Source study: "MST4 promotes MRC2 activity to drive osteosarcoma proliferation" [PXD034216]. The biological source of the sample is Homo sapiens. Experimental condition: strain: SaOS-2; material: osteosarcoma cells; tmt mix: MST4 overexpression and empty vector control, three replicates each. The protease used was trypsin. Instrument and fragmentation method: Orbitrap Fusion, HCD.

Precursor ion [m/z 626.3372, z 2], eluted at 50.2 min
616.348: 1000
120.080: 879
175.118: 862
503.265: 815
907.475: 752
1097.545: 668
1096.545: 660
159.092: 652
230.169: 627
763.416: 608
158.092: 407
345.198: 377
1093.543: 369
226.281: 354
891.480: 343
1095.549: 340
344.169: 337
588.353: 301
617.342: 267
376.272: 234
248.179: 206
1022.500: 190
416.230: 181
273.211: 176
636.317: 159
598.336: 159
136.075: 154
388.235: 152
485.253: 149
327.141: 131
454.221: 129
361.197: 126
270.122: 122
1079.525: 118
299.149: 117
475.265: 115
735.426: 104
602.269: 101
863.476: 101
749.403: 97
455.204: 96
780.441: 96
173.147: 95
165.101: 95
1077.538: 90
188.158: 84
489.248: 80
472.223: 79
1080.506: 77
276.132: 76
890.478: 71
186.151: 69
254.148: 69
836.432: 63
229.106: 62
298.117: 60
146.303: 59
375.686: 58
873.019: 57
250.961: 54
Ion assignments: y1 +R = 175.118, y2 +W = 361.197, y3 +Q = 489.248, y4 +F = 636.317, y5 +I = 749.403, y6 +S = 836.432, y7 +A = 907.475, b1 +[+229.1629]-D = 345.198, b2 +A = 416.230, b3 +S = 503.265, b4 +I = 616.348, b5 +F = 763.416, b6 +Q = 891.480, b7 +W = 1077.538, y1-NH3 = 158.092, y2-NH3 = 344.169, y3-NH3 = 472.223, b3-H2O = 485.253, b4-H2O = 598.336, a2 = 388.235, a3 = 475.265, a4 = 588.353, a6 = 863.476, p-H2O++ = 617.342, int FQ = 276.132, imm(F) = 120.080, imm(W) = 159.092, tag ion = 230.169
Assignment: [+229.1629]-DASIFQWR (0.99)
PTMs: a TMT 6/10/11-plex tag on the N-terminus
Chemical formula: C55[13C]4H87N14[15N]O15
Matched intensity: 65%
Bonds covered: 7 of 7
From protein: Echinoderm microtubule-associated protein-like 3 (EML3, Q32P44)